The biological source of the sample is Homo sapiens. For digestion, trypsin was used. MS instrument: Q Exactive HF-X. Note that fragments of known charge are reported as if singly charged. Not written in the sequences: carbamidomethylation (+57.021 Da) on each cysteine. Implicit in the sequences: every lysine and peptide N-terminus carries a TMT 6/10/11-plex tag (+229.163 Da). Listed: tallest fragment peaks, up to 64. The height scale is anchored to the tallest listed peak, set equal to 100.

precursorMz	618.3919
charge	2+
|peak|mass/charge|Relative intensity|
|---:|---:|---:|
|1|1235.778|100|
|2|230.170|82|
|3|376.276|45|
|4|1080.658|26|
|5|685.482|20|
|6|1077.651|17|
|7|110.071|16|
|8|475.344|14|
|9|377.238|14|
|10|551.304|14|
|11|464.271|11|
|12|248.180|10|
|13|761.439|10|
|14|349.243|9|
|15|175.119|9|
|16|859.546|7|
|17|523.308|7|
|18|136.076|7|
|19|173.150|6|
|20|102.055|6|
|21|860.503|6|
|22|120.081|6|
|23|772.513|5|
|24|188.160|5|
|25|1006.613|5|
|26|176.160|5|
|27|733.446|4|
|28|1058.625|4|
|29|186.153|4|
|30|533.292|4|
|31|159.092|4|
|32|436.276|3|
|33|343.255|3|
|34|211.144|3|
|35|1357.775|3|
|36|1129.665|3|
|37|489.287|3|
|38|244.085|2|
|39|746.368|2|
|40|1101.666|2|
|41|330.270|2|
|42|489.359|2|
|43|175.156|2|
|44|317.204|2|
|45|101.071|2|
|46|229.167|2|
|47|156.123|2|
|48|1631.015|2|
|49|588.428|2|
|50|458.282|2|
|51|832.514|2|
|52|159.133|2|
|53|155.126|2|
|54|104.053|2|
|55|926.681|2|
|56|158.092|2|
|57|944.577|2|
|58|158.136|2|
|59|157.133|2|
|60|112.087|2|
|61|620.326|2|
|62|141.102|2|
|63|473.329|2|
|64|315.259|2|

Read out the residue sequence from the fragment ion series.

The precursor has m/z 618.3919 and charge 2+, which gives a neutral mass of 1234.769 Da.

y series, reading in from the C-terminus, initial value water plus a proton (19.018):
y1 376.276: +357.258 = K(+229.16)
y2 475.344: +99.068 = V
y3 588.428: +113.084 = L/I
y4 685.482: +97.054 = P
y5 772.513: +87.031 = S
y6 859.546: +87.033 = S
Step from the last y ion to MH+: 376.23 = F with the terminal +229.16

Take a proton (1.007) as the start and read the b series from the N-terminus:
b1 377.238: +376.231 = F with the terminal +229.16
b2 464.271: +87.033 = S
b3 551.304: +87.033 = S
b5 761.439: +210.135 = possibly L/I + P (order not shown)
b6 860.503: +99.064 = V
Step from the last b ion to MH+ less water: 357.26 = K(+229.16)

FSSPIVK is the matched peptide, and its calculated mass is 1234.769 Da. The ladders do not distinguish L from I.

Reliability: very high, 99%
Fragment ions:
y1: 376.28
y2: 475.34
y3: 588.43
y4: 685.48
y5: 772.51
y6: 859.55
b1: 377.24
b2: 464.27
b3: 551.30
b5: 761.44
b6: 860.50
b3-H2O: 533.29
a1: 349.24
a2: 436.28
a3: 523.31
a5: 733.45
a6: 832.51
prec: 1235.78
imm(F): 120.08
tag ion: 230.17